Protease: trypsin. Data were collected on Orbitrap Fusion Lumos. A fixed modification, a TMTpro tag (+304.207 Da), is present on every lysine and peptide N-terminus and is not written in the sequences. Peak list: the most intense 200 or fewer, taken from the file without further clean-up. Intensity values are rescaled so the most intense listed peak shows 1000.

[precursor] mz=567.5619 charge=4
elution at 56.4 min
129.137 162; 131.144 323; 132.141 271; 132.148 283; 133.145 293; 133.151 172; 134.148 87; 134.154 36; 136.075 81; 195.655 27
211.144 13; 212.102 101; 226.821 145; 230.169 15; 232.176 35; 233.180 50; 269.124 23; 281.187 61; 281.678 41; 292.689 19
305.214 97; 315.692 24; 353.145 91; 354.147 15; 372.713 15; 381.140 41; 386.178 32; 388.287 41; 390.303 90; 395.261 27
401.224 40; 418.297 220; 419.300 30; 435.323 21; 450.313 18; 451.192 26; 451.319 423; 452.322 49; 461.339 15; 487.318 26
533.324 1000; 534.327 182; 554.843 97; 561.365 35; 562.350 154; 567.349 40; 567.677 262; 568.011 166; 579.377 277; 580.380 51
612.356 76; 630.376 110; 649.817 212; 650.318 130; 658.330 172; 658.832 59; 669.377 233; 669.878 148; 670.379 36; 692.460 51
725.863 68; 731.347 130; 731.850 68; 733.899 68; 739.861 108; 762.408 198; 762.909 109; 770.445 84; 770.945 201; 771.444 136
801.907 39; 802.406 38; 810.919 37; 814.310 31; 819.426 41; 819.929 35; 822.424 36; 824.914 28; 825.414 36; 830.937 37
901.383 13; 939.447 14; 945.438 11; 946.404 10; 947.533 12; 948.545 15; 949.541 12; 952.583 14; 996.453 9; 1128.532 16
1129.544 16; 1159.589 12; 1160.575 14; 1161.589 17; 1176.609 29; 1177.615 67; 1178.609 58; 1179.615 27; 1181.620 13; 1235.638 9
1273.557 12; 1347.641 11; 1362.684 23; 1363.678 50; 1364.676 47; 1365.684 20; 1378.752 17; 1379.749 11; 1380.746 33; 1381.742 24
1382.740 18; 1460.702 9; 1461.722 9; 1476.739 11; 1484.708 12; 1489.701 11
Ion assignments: 451.319 = y1 +K; 579.377 = y2 +Q; 692.460 = y3 +L; 395.261 = y4^2 +P; 952.583 = y5 +Y; 554.843 = y6^2 +R; 612.356 = y7^2 +D; 669.377 = y8^2 +N; 733.899 = y9^2 +E; 762.408 = y10^2 +G; 819.426 = y11^2 +N; 418.297 = b1 +I; 533.324 = b2 +D; 630.376 = b3 +P; 658.330 = b9^2; 739.861 = b10^2 +Y; 561.365 = y2-H2O; 562.350 = y2-NH3; 281.678 = y2-NH3^2; 810.919 = y11-NH3^2; 649.817 = b9-NH3^2; 1460.702 = b10-H2O; 731.347 = b10-NH3^2; 390.303 = a1; 211.144 = int(PL); 212.102 = int(PN); 269.124 = int(PNG); 386.178 = int(NDR); 136.075 = Imm-Y; 305.214 = intact tag; 129.137 = tag reporter; 131.144 = tag reporter; 132.141 = tag reporter; 132.148 = tag reporter; 133.145 = tag reporter; 133.151 = tag reporter; 134.148 = tag reporter; 134.154 = tag reporter; 419.300 = b1 13C; 452.322 = y1 13C; 534.327 = b2 13C; 580.380 = y2 13C; 650.318 = b9-NH3^2 13C; 658.832 = b9^2 13C; 669.878 = y8^2 13C; 670.379 = y8^2 13C2; 731.850 = b10-NH3^2 13C; 762.909 = y10^2 13C; 819.929 = y11^2 13C
First choice: IDPNGENDRYPLQK, 0.99
Formula: C87[13C]14H161N23[15N]4O31
Monoisotopic mass: 2266.2203 Da
Mass error: -0.8 ppm
Backbone bonds with an ion: 13 of 13
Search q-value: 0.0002